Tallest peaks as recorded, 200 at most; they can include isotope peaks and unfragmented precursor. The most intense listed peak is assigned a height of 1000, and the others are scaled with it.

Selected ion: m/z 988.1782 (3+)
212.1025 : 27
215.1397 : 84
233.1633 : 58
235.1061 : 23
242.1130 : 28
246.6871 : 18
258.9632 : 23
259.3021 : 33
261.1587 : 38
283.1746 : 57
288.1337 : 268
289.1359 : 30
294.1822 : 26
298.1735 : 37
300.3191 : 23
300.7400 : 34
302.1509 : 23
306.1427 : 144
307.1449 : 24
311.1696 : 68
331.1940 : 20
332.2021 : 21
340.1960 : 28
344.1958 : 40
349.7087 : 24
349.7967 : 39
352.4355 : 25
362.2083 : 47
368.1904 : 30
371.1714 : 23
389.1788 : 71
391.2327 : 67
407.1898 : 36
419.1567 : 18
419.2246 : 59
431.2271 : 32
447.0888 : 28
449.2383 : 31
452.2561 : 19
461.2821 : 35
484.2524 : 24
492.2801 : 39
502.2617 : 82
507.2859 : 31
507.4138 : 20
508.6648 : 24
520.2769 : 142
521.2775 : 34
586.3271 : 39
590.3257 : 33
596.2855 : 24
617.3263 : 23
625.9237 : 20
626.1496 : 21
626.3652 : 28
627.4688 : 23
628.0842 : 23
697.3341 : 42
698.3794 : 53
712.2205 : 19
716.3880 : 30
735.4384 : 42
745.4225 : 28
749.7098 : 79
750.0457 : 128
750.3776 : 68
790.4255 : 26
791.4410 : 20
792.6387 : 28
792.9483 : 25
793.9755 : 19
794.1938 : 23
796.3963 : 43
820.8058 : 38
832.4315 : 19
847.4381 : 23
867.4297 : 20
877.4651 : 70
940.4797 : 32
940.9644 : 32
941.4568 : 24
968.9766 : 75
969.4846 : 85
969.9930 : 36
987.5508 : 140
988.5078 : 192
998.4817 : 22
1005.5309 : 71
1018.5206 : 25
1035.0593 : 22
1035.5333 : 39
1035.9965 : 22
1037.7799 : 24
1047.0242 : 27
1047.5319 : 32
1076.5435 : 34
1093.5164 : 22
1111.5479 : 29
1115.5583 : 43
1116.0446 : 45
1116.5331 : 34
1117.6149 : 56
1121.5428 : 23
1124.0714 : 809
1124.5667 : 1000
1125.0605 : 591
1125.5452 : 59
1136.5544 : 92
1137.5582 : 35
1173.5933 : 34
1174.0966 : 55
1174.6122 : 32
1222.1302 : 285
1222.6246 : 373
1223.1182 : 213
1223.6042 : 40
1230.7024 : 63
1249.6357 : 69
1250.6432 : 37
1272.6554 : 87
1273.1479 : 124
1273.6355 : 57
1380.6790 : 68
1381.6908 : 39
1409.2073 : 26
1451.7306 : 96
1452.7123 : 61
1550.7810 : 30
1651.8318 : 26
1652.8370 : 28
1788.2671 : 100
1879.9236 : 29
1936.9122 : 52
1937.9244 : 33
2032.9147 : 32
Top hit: ASFITPVPGGVGPMTVAMLMQSTVESAKR
Certainty: very strong
PTMs: none
Elemental formula: C129H216N34O39S3
Share of listed intensity explained: 68%
Bond coverage: 20 of 28
Source protein: C-1-tetrahydrofolate synthase, cytoplasmic (MTHFD1, P11586)
Protein positions: 265-293
Organism: Homo sapiens
Order not fixed by the main ion series: A1-F3, P8-G9, P13-M14, T23-V24, S26-R29
Matched peaks:
212.1025,internal PGG
215.1397,internal IT
233.1633,internal FI-CO
235.1061,internal SF
261.1587,internal FI
288.1337,b3-H2O+
289.1359,b3-H2O+ isotope
298.1735,internal TPV
302.1509,internal VAM
306.1427,b3+
307.1449,b3+ isotope
311.1696,internal VPGG
368.1904,internal PGGVG
391.2327,a4+
419.2246,b4+
449.2383,internal SFIT
461.2821,y4+
492.2801,a5+
502.2617,b5-H2O+
507.2859,internal PVPGGV
520.2769,b5+
521.2775,b5+ isotope
590.3257,y5+
617.3263,b6+
698.3794,b7-H2O+
716.3880,b7+
790.4255,y7+
877.4651,y8+
940.4797,y17++
968.9766,y18++
969.4846,y18++ isotope
969.9930,y18++ 2nd isotope
1005.5309,y9+
1018.5206,y19++
1047.0242,y20++
1047.5319,y20++ isotope
1115.5583,y22-NH3++
1124.0714,y22++
1124.5667,y22++ isotope
1125.0605,y22++ 2nd isotope
1136.5544,y10+
1137.5582,y10+ isotope
1173.5933,y23++
1174.0966,y23++ isotope
1222.1302,y24++
1222.6246,y24++ isotope
1223.1182,y24++ 2nd isotope
1249.6357,y11+
1250.6432,y11+ isotope
1272.6554,y25++
1273.1479,y25++ isotope
1380.6790,y12+
1381.6908,y12+ isotope
1451.7306,y13+
1550.7810,y14+
1651.8318,y15+
1652.8370,y15+ isotope
1879.9236,y17+

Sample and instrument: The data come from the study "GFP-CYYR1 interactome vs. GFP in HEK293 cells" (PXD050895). Taxonomy: Homo sapiens. The enzyme used for digestion was trypsin. Fragmentation was carried out by HCD, with Q Exactive HF-X as the instrument.